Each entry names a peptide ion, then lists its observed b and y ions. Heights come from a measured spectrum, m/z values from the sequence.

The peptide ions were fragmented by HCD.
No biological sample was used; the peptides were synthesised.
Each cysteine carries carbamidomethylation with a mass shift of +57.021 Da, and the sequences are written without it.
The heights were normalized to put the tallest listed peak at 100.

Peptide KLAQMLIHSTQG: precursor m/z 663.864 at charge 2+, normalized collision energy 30
204.098 (I=60) y2
242.186 (I=38) b2
305.146 (I=22) y3
313.223 (I=20) b3
392.178 (I=18) y4
441.282 (I=13) b4
468.278 (I=49) b8++
511.794 (I=47) b9++
529.237 (I=100) y5
562.318 (I=38) b10++
572.323 (I=18) b5
626.348 (I=47) b11++
642.321 (I=38) y6
685.407 (I=31) b6
755.405 (I=29) y7
798.491 (I=82) b7
886.445 (I=38) y8
935.549 (I=67) b8
1022.582 (I=33) b9
1085.541 (I=73) y10
1123.629 (I=31) b10
1198.625 (I=31) y11

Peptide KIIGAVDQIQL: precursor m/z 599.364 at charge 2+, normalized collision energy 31
132.102 (I=10) y1
242.186 (I=3) b2
260.160 (I=26) y2
349.216 (I=4) b7++
355.270 (I=14) b3
373.245 (I=4) y3
412.292 (I=2) b4
413.245 (I=7) b8++
469.787 (I=2) b9++
483.329 (I=19) b5
582.397 (I=29) b6
697.424 (I=27) b7
825.483 (I=100) b8
938.567 (I=54) b9
956.541 (I=1) y9
1066.625 (I=8) b10

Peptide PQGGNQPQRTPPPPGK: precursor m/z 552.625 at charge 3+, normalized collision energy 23
147.113 (I=3) y1
204.134 (I=2) y2
226.119 (I=27) b2
283.140 (I=1) b3
296.676 (I=1) y6++
301.187 (I=7) y3
398.240 (I=4) y4
482.241 (I=2) b9++
495.293 (I=2) y5
532.765 (I=6) b10++
537.806 (I=6) y10++
581.292 (I=3) b11++
582.263 (I=1) b6
592.345 (I=5) y6
601.836 (I=1) y11++
629.818 (I=6) b12++
678.344 (I=5) b13++
687.368 (I=4) y13++
715.879 (I=100) y14++
755.381 (I=6) b15++
779.908 (I=26) y15++

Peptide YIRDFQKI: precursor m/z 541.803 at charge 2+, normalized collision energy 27
132.102 (I=6) y1
260.197 (I=28) y2
277.155 (I=4) b2
412.208 (I=6) b6++
433.256 (I=3) b3
476.256 (I=14) b7++
535.324 (I=5) y4
548.283 (I=11) b4
695.351 (I=19) b5
806.452 (I=8) y6
823.410 (I=100) b6
951.505 (I=11) b7

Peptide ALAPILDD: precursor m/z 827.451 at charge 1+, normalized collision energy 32
185.128 (I=16) b2
249.072 (I=10) y2
256.166 (I=16) b3
353.218 (I=26) b4
362.156 (I=31) y3
466.302 (I=17) b5
572.293 (I=100) y5
643.330 (I=14) y6

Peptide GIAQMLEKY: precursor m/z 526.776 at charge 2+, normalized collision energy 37
171.113 (I=89) b2
182.081 (I=29) y1
242.150 (I=21) b3
276.655 (I=1) y4++
310.176 (I=100) y2
370.208 (I=4) b4
439.219 (I=34) y3
501.249 (I=3) b5
552.303 (I=29) y4
614.333 (I=1) b6
683.343 (I=38) y5
811.402 (I=8) y6
871.471 (I=2) b8
882.439 (I=31) y7

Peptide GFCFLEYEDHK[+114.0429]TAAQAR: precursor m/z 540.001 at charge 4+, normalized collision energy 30
175.119 (I=9) y1
205.097 (I=19) b2
223.130 (I=1) y4++
246.156 (I=9) y2
365.128 (I=21) b3
374.215 (I=17) y3
430.241 (I=2) y7++
445.252 (I=24) y4
468.560 (I=4) y11+++
498.770 (I=25) y8++
512.196 (I=3) b4
516.289 (I=20) y5
549.269 (I=2) y13+++
556.284 (I=26) y9++
598.292 (I=4) y14+++
617.337 (I=32) y6
620.805 (I=26) y10++
625.280 (I=2) b5
651.635 (I=14) y15+++
702.337 (I=99) y11++
766.858 (I=100) y12++
823.400 (I=86) y13++
859.474 (I=16) y7
896.934 (I=12) y14++
996.533 (I=4) y8
1111.560 (I=3) y9

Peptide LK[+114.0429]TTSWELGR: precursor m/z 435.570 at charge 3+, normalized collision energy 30
175.119 (I=19) y1
232.140 (I=36) y2
330.677 (I=3) y5++
345.224 (I=89) y3
356.229 (I=10) b2
474.267 (I=100) y4
645.357 (I=18) b5
660.346 (I=36) y5
747.378 (I=18) y6
831.436 (I=9) b6
848.426 (I=5) y7
949.474 (I=5) y8
960.479 (I=4) b7

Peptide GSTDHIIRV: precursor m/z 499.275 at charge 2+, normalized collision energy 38
118.086 (I=19) y1
145.061 (I=18) b2
274.187 (I=26) y2
319.211 (I=54) y5++
361.135 (I=2) b4
376.724 (I=16) y6++
387.271 (I=65) y3
427.248 (I=9) y7++
440.735 (I=21) b8++
470.764 (I=11) y8++
498.194 (I=20) b5
500.355 (I=100) y4
611.278 (I=11) b6
637.414 (I=78) y5
724.362 (I=2) b7
752.441 (I=32) y6
853.489 (I=14) y7

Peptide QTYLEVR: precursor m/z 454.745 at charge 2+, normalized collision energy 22
175.119 (I=16) y1
230.114 (I=15) b2
258.661 (I=4) y4++
274.187 (I=58) y2
340.192 (I=31) y5++
390.716 (I=2) y6++
393.177 (I=2) b3
403.230 (I=100) y3
516.314 (I=59) y4
635.304 (I=1) b5
679.377 (I=62) y5
780.425 (I=10) y6

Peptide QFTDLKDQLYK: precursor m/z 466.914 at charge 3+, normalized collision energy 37
147.113 (I=100) y1
276.134 (I=5) b2
310.176 (I=100) y2
367.198 (I=4) b6++
397.724 (I=29) y6++
423.260 (I=25) y3
424.711 (I=2) b7++
454.266 (I=34) y7++
511.779 (I=12) y8++
551.319 (I=21) y4
562.303 (I=11) y9++
666.346 (I=89) y5
794.441 (I=52) y6
848.415 (I=4) b7
907.525 (I=9) y7
1022.552 (I=4) y8

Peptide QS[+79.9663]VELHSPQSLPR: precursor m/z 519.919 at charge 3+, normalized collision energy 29
175.119 (I=11) y1
272.172 (I=36) y2
296.064 (I=4) b2
349.203 (I=62) y6++
385.256 (I=14) y3
387.663 (I=9) b6++
392.719 (I=13) y7++
461.249 (I=32) y8++
472.288 (I=99) y4
517.791 (I=26) y9++
524.175 (I=3) b4
582.312 (I=47) y10++
600.346 (I=26) y5
631.846 (I=13) y11++
697.399 (I=100) y6
715.345 (I=3) y12++
784.431 (I=50) y7
921.490 (I=9) y8
1034.574 (I=3) y9